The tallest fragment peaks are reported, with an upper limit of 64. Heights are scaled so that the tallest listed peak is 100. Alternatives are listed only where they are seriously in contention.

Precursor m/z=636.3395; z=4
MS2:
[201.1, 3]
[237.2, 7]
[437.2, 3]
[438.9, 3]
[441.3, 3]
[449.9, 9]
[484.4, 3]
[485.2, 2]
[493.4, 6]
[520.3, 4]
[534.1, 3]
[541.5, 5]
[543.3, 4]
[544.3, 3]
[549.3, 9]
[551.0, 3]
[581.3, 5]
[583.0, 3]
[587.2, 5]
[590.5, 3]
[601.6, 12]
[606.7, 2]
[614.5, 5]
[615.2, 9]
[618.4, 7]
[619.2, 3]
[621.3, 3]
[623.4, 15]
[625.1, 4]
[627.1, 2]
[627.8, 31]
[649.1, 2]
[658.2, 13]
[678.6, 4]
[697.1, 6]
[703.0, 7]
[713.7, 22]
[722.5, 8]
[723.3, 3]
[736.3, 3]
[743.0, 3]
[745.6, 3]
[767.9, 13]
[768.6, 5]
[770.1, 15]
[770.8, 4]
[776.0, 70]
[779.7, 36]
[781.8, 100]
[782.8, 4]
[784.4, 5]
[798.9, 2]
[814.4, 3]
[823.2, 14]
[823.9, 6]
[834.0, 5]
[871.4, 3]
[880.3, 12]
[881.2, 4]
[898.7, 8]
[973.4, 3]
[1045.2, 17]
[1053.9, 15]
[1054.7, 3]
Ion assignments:
614.5,y5
745.6,y6
601.6,y10++
658.2,y11++
722.5,y12++
779.7,y13++
823.2,y14++
549.3,y14+++
1053.9,y18++
781.8,y20+++
201.1,b2
437.2,b4
621.3,b6
784.4,b7
449.9,b8++
615.2,b11++
713.7,y12-H2O++ or y12-NH3++
880.3,y15++ or b8-H2O
Putative peptide: SIVHPSYNSNT[+27.9949]LNNDIMLIKLK (likely)

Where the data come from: Three Mn(II)-oxidizing Ascomycete fungi were grown in liquid acetate-yeast extract medium with Mn(II), and their cell-free secretomes were harvested after 7, 14 or 21 days to study how Mn(II) oxidation varies by species and secretome age. Mn(II)-oxidizing bands from native gels were cut and analysed by LC-MS/MS to identify candidate Mn(II)-oxidizing enzymes. These runs are from the second time point, one replicate per species. Protease used: trypsin. Spectra were acquired on LTQ Orbitrap. Low-resolution MS/MS; allow 0.5 m/z on fragment masses.